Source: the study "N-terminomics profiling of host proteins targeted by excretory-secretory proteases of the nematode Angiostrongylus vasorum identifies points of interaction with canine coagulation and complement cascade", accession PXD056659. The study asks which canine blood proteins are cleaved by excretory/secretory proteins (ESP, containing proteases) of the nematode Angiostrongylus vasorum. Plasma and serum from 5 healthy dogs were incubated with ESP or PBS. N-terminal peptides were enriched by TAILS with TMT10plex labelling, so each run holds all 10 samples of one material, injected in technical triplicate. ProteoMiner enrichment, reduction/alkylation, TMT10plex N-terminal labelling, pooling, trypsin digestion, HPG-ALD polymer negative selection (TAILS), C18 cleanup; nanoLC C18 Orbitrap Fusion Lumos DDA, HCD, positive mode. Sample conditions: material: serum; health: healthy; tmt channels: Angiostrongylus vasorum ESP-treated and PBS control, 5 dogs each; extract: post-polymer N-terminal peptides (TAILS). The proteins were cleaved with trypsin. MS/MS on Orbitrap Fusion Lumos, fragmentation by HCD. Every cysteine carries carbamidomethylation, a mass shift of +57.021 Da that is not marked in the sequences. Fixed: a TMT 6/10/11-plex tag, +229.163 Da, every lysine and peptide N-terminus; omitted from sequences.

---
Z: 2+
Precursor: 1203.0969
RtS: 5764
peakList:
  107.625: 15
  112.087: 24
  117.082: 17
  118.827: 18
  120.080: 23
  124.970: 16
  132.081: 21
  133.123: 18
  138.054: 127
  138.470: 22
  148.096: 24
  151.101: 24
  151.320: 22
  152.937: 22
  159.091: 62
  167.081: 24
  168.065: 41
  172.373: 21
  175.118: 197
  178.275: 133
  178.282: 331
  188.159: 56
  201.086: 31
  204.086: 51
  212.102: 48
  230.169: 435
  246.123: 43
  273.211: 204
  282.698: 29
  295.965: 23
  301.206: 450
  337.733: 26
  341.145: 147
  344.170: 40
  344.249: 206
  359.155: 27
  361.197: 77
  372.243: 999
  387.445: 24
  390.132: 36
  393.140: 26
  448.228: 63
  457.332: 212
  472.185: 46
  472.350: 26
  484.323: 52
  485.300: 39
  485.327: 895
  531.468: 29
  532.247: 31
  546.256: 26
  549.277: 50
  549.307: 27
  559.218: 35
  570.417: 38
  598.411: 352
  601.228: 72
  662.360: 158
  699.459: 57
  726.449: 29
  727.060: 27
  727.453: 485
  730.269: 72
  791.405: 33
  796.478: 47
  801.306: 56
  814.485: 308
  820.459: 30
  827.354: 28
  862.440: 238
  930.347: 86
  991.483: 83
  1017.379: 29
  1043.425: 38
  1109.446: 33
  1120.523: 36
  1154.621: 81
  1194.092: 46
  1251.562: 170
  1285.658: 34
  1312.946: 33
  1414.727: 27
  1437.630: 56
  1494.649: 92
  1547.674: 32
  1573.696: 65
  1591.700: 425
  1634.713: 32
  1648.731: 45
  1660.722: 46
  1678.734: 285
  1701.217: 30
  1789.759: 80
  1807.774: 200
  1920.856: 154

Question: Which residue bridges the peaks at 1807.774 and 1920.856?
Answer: The two peaks differ by 113.082; this matches leucine or isoleucine (L/I), residue mass 113.084.

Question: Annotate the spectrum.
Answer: y1 = 175.118; y2 = 361.197; y3 = 448.228; y4 = 549.277; y5 = 662.360; y6 = 791.405; y7 = 862.440; y8 = 991.483; y9 = 1120.523; y10 = 1251.562; y12 = 1437.630; y13 = 1494.649; y14 = 1591.700; y15 = 1678.734; y16 = 1807.774; y17 = 1920.856; b1 = 301.206; b2 = 372.243; b3 = 485.327; b4 = 598.411; b5 = 727.453; b6 = 814.485; b10 = 1154.621; b11 = 1285.658; y2-NH3 = 344.170; y4-NH3 = 532.247; y14-H2O = 1573.696; y15-H2O = 1660.722; y16-H2O = 1789.759; b6-H2O = 796.478; a1 = 273.211; a2 = 344.249; a3 = 457.332; a4 = 570.417; a5 = 699.459; precursor-H2O(2+) = 1194.092; internal EA = 201.086; internal PGG = 212.102; internal PGGE = 341.145; internal EME = 390.132; internal PGGEM = 472.185; internal PGGEME = 601.228; immonium R-NH3 = 112.087; immonium W = 159.091; whole tag = 230.169

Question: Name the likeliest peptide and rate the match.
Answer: AAIIESPGGEMEEAELTSWR (99%)

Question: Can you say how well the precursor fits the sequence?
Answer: Calculated m/z: 1203.0964; error: +0.4 ppm.

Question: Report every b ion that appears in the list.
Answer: b1, b2, b3, b4, b5, b6, b10 and b11.

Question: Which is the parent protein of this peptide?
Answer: C4a anaphylatoxin (LOC481722, A0A8P0PB17, Canis lupus), residues 494 to 513 (not unique: other genes encoding it, 1).

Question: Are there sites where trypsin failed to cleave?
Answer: It has none.